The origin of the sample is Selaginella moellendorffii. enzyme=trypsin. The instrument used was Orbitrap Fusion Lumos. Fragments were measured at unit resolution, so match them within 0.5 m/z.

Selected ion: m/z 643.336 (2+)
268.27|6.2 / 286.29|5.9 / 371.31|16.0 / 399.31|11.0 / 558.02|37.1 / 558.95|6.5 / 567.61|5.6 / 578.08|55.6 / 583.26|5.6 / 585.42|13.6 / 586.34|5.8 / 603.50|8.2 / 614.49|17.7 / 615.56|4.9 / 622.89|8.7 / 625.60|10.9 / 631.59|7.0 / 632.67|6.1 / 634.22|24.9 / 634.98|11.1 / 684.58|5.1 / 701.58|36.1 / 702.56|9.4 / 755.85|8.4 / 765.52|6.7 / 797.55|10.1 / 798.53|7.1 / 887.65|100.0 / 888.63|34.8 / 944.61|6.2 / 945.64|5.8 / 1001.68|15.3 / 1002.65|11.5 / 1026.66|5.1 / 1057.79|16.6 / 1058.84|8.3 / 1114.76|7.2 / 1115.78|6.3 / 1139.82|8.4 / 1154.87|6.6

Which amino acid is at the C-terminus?
K, that is, lysine.

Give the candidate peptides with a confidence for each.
{"MPGIWSPEQIK": "very high"}

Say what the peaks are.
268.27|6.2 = b3-H2O / 286.29|5.9 = b3 / 371.31|16.0 = a4 or y3-NH3 / 399.31|11.0 = b4 / 558.02|37.1 = ? / 558.95|6.5 = ? / 567.61|5.6 = ? / 578.08|55.6 = y10²⁺ / 583.26|5.6 = ? / 585.42|13.6 = b5 / 586.34|5.8 = b5 M+1 / 603.50|8.2 = ? / 614.49|17.7 = y5 / 615.56|4.9 = y5 M+1 / 622.89|8.7 = ? / 625.60|10.9 = ? / 631.59|7.0 = ? / 632.67|6.1 = ? / 634.22|24.9 = ? / 634.98|11.1 = ? / 684.58|5.1 = y6-NH3 / 701.58|36.1 = y6 / 702.56|9.4 = y6 M+1 / 755.85|8.4 = ? / 765.52|6.7 = ? / 797.55|10.1 = ? / 798.53|7.1 = ? / 887.65|100.0 = y7 / 888.63|34.8 = y7 M+1 / 944.61|6.2 = ? / 945.64|5.8 = ? / 1001.68|15.3 = ? / 1002.65|11.5 = ? / 1026.66|5.1 = b9 / 1057.79|16.6 = y9 / 1058.84|8.3 = y9 M+1 / 1114.76|7.2 = ? / 1115.78|6.3 = ? / 1139.82|8.4 = b10 / 1154.87|6.6 = y10

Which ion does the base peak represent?
At m/z 887.65: y7, corresponding to the last 7 residues (WSPEQIK), charge 1+.

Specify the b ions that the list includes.
b3, b4, b5, b9 and b10.

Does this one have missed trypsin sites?
The peptide contains none.